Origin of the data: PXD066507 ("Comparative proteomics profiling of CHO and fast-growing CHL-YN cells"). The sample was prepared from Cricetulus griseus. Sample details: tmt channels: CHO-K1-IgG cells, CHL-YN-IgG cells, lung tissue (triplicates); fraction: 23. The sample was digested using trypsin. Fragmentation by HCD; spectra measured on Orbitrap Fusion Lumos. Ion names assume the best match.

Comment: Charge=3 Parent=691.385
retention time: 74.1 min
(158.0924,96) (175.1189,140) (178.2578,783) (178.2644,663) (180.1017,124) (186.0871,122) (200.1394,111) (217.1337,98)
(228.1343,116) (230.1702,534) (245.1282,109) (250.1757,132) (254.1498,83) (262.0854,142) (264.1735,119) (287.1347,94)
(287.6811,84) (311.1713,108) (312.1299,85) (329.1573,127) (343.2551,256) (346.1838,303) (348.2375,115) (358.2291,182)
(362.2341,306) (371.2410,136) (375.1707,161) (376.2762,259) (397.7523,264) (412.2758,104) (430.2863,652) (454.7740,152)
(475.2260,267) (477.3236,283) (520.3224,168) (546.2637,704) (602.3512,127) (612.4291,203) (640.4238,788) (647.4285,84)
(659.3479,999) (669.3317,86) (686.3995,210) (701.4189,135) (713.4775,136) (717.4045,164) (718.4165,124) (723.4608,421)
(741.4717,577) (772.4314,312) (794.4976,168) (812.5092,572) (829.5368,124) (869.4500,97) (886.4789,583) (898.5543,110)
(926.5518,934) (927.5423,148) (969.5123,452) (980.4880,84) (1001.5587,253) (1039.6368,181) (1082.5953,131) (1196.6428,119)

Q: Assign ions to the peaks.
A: 175.12 y1, 346.18 y3, 475.23 y4, 546.26 y5, 659.35 y6, 772.43 y7, 886.48 y8, 343.26 b1, 430.29 b2, 640.42 b4, 741.47 b5, 812.51 b6, 926.55 b7, 1039.64 b8, 158.09 y1-NH3, 329.16 y3-NH3, 869.45 y8-NH3, 969.51 y9-CH4SO, 1082.60 y10-CH4SO, 1196.64 y11-CH4SO, 412.28 b2-H2O, 723.46 b5-H2O, 794.50 b6-H2O, 612.43 a4, 713.48 a5, 898.55 a7, 186.09 AN internal, 200.14 NL-CO internal, 228.13 NL internal, 262.09 M(ox)N internal, 287.13 TAN internal, 375.17 NLM(ox) internal, 230.17 intact tag

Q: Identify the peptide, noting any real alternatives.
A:
#1 (tmt)-LSPLTANLM(ox)NLLAENGR: 0.99

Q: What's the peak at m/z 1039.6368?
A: Identity of m/z 1039.6368: b8 - the first 8 residues (LSPLTANL), charge 1+.

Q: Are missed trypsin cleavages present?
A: Missed cleavages: none.

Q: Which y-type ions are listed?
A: y1, y3, y4, y5, y6, y7 and y8.